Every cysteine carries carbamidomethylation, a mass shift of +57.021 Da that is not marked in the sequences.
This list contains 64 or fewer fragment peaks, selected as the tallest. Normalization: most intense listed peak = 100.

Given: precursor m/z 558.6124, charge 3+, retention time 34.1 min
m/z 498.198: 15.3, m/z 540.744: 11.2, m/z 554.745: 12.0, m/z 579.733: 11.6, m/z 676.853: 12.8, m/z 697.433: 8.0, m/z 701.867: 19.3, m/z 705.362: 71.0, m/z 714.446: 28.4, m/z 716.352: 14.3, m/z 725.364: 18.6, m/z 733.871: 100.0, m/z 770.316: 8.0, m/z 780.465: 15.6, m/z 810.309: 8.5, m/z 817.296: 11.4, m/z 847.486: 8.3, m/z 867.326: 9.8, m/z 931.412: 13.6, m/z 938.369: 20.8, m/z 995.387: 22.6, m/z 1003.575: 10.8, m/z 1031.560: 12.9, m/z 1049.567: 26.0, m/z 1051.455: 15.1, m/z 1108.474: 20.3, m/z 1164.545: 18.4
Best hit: YTGGM(ox)VPDVNQIIVK + an aluminium ion in place of three protons (+23.958 Da) (site open)
Posterior probability: 0.40
Assigned peaks: 676.85: y12 2+, 697.43: y6-NH3, 705.36: y13 2+, 714.45: y6, 1031.56: y9-H2O, 1049.57: y9

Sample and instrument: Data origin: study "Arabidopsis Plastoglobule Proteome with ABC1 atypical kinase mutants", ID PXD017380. Organism of origin: Arabidopsis thaliana. Experimental condition: strain: Col-0; time: 2.5 weeks growth; medium: soil, 16 hour photoperiod. The enzyme used for digestion was trypsin. Mass spectrometer: Q Exactive.